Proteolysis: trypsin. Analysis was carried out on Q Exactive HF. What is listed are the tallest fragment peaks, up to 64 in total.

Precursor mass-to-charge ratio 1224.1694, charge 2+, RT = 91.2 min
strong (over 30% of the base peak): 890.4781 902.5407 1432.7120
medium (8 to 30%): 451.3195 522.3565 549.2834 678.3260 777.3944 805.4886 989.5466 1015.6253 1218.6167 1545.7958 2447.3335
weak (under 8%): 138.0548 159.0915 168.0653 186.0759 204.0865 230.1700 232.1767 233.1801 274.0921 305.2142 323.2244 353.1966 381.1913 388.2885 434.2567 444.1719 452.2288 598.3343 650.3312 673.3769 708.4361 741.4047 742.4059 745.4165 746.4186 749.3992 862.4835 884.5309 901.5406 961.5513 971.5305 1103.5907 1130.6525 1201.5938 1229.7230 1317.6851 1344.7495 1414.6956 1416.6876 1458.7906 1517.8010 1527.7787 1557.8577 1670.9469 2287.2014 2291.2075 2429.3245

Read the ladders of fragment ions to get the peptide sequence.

Neutral mass 2446.324 Da (precursor m/z 1224.1694, 2+).

y series, C-terminal residue first, counted from water plus a proton (19.018):
y1 451.3195: +432.3017 = K(+304.21)
y2 522.3565: +71.0370 = A
y3 708.4361: +186.0796 = W
y4 805.4886: +97.0525 = P
y5 902.5407: +97.0521 = P
y6 1015.6253: +113.0846 = L/I
y7 1130.6525: +115.0272 = D
y8 1229.7230: +99.0705 = V
y9 1344.7495: +115.0265 = D
y10 1458.7906: +114.0411 = N
y11 1557.8577: +99.0671 = V
y12 1670.9469: +113.0892 = L/I
Intact peptide (MH+) less the final y ion: 776.38 = an unresolved gap

b ladder from the N-terminus, baseline proton = 1.007:
b1 434.2567: +433.2494 = E with the terminal +304.21
b2 549.2834: +115.0267 = D
b3 678.3260: +129.0426 = E
b4 777.3944: +99.0684 = V
b5 890.4781: +113.0837 = L/I
b6 989.5466: +99.0685 = V
b7 1103.5907: +114.0441 = N
b8 1218.6167: +115.0260 = D
b9 1317.6851: +99.0684 = V
b10 1432.7120: +115.0269 = D
b11 1545.7958: +113.0838 = L/I

It matches (tmtpro)-EDEVLVNDVDLPPWAK(tmtpro), which is 2446.324 Da by calculation. The masses do not tell L from I, so that choice is not read from the ladders.

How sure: confident
Labelled peaks: 159.0915 = imm(W); 305.2142 = tag ion; 381.1913 = internal PPW; 434.2567 = b1; 444.1719 = internal NDVD; 451.3195 = y1; 452.2288 = internal PPWA; 522.3565 = y2; 549.2834 = b2; 650.3312 = a3; 678.3260 = b3; 708.4361 = y3; 749.3992 = a4; 777.3944 = b4; 805.4886 = y4; 862.4835 = a5; 890.4781 = b5; 902.5407 = y5; 961.5513 = a6; 971.5305 = b6-H2O; 989.5466 = b6; 1015.6253 = y6; 1103.5907 = b7; 1130.6525 = y7; 1201.5938 = b8-NH3; 1218.6167 = b8; 1229.7230 = y8; 1317.6851 = b9; 1344.7495 = y9; 1414.6956 = b10-H2O; 1432.7120 = b10; 1458.7906 = y10; 1517.8010 = a11; 1527.7787 = b11-H2O; 1545.7958 = b11; 1557.8577 = y11; 1670.9469 = y12; 2447.3335 = parent